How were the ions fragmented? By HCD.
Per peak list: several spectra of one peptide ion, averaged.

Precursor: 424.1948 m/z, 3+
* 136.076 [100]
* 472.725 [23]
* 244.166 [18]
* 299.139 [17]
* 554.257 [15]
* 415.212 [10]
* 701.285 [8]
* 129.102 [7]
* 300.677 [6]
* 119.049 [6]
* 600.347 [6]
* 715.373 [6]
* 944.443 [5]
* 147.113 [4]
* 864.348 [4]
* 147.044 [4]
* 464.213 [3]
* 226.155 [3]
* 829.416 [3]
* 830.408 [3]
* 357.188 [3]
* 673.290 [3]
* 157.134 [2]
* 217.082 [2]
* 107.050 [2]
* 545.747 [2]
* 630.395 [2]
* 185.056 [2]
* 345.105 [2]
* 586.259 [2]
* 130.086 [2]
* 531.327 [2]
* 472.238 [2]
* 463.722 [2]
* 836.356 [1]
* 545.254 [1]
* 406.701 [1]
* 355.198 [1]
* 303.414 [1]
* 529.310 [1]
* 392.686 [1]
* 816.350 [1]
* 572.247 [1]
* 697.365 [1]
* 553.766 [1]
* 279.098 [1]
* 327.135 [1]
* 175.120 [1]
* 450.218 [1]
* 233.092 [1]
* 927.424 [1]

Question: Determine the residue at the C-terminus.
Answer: K, that is, lysine.

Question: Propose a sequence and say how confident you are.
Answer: YYN(+0.98)NDAREPK
Est. probability: 90%
Competing matches: YYNN(+0.98)DAREPK (5%)

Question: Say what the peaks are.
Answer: 129.10 is y1-H2O, 130.09 is y1-NH3, 136.08 is imm Y, 147.11 is y1, 226.16 is y2-H2O, 244.17 is y2, 279.10 is int(YN(+0.98)), 299.14 is a2, 300.68 is y5^2, 327.14 is b2, 345.11 is int(N(+0.98)ND), 355.20 is y3-H2O, 357.19 is int(ARE), 406.70 is y7-NH3^2, 415.21 is y7^2, 463.72 is y8-H2O^2, 464.21 is y8-NH3^2, 472.73 is y8^2, 529.31 is y4, 545.25 is y9-H2O^2, 545.75 is y9-NH3^2, 554.26 is y9^2, 600.35 is y5, 697.37 is y6-H2O, 715.37 is y6, 829.42 is y7, 830.41 is y7+i, 927.42 is y8-NH3, 944.44 is y8